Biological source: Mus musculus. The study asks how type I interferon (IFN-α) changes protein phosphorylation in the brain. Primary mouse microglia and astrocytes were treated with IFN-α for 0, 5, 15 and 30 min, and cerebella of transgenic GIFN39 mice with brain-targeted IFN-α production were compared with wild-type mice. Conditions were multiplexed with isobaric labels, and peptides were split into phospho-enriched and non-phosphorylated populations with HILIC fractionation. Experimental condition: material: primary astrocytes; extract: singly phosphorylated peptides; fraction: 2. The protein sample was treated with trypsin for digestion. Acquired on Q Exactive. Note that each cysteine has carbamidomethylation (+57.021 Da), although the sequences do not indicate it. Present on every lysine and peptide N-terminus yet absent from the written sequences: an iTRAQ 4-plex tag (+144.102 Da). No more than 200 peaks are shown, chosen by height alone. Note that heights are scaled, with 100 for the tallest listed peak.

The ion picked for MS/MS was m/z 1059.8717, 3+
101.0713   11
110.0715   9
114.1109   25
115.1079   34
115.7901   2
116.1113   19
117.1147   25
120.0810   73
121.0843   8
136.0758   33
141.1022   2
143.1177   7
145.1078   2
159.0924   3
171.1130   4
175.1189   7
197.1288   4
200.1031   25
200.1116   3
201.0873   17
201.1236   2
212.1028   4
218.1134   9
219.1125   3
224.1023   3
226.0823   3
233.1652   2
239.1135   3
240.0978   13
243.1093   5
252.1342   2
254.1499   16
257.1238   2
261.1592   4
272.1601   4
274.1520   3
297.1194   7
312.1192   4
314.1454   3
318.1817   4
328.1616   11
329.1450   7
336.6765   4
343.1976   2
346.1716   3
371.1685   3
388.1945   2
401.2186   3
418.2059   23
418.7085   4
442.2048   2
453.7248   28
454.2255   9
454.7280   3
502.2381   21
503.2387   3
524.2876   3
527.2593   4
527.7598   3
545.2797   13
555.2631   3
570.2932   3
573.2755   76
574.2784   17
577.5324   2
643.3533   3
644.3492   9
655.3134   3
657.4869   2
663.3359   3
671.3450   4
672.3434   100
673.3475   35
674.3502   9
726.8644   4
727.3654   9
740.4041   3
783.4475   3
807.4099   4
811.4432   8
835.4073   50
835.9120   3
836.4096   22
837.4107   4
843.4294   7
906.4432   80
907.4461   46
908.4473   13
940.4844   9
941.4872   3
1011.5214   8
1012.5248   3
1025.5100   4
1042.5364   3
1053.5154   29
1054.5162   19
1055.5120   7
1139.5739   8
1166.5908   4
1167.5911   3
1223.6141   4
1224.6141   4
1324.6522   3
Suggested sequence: ENNAVYAFLGLTAPPGSKEAEAQANQQA
Chance of being right: 90%
Lower-ranked matches: nothing close
Formula: C133[13C]6H217N37[15N]2O46
Cleavages seen: 12 of 27
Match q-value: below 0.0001
Protein match: Adapter Sh3bgrl (Sh3bgrl, Q9JJU8)
Position in protein: 87-114
Observed mass: 3176.593 Da
Residues whose order the peaks leave open: L11-N25, Q27-A28
Fragment annotation: immonium Q (101.07), tag reporter (114.11), tag reporter (115.11), tag reporter (116.11), tag reporter (117.11), immonium F (120.08), immonium F isotope (121.08), immonium Y (136.08), internal-AV-CO (143.12), cleaved tag (145.11), internal-AV (171.11), y2-H2O+ (200.10), y2-NH3+ (201.09), y2+ (218.11), internal-AF (219.11), internal-FL-CO (233.17), internal-NQ (243.11), internal-PPG (252.13), internal-GLT-H2O (254.15), internal-QQ (257.12), internal-FL (261.16), internal-GLT (272.16), b1+ (274.15), internal-QAN (314.15), internal-FLG (318.18), y3-H2O+ (328.16), y3-NH3+ (329.15), internal-GLTA (343.20), y3+ (346.17), b2-NH3+ (371.17), b2+ (388.19), y4-H2O+ (442.20), b3+ (502.24), b3+ isotope (503.24), a4+ (545.28), b4-H2O+ (555.26), b4+ (573.28), b4+ isotope (574.28), internal-PGSKE (643.35), a5+ (644.35), b5-NH3+ (655.31), b5+ (672.34), b5+ isotope (673.35), b5+ 2nd isotope (674.35), internal-PPGSKE (740.40), a6+ (807.41), b6+ (835.41), b6+ isotope (836.41), b6+ 2nd isotope (837.41), b7+ (906.44), b7+ isotope (907.45), b7+ 2nd isotope (908.45), a8+ (1025.51), b8+ (1053.52), b8+ isotope (1054.52), b8+ 2nd isotope (1055.51), b9+ (1166.59), b9+ isotope (1167.59), b10+ (1223.61), b10+ isotope (1224.61)